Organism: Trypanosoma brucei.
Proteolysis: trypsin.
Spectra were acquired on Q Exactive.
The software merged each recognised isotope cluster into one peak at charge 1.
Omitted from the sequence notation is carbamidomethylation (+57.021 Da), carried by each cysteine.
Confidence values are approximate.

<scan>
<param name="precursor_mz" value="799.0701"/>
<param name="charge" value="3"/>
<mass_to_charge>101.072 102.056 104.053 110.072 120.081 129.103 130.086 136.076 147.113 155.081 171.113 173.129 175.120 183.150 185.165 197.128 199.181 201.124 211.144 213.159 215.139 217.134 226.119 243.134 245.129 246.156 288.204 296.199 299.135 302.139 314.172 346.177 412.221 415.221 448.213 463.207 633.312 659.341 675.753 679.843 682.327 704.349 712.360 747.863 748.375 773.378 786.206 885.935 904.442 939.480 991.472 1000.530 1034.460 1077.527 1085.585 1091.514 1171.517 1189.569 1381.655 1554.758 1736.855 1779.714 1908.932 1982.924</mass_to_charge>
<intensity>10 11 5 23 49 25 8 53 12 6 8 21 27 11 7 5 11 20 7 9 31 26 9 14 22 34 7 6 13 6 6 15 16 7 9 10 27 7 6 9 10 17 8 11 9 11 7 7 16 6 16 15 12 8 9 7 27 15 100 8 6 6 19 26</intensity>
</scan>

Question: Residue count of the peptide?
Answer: The peptide is 21 residues long.

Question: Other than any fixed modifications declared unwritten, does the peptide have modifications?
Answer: No, there is none to report.

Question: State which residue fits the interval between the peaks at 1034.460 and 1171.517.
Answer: The separation is 137.057, consistent with histidine (H) at residue mass 137.059.

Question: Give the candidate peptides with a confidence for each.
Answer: ELPFTAELIPIHTCPLDSDAR
Certainty: 0.99

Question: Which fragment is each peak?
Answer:
* 102.056 = a1
* 110.072 = immonium H
* 120.081 = immonium F
* 175.120 = y1
* 183.150 = internal LP-28
* 211.144 = internal LP
* 215.139 = a2
* 217.134 = internal PF-28
* 243.134 = b2
* 245.129 = internal PF
* 246.156 = y2
* 314.172 = internal AEL
* 346.177 = internal PFT
* 415.221 = internal TAEL
* 448.213 = y4
* 659.341 = b6
* 682.327 = y12-18^2
* 747.863 = y13^2
* 773.378 = y7
* 904.442 = y16^2
* 1034.460 = y9
* 1171.517 = y10
* 1381.655 = y12
* 1736.855 = y15
* 1908.932 = y17

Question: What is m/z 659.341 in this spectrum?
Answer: m/z 659.341 = b6; the first 6 residues (ELPFTA), charge 1+.

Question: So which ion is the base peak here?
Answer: The signal at m/z 1381.655 corresponds to y12, namely the last 12 residues (PIHTCPLDSDAR), charge 1+.

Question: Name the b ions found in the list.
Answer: b2 and b6.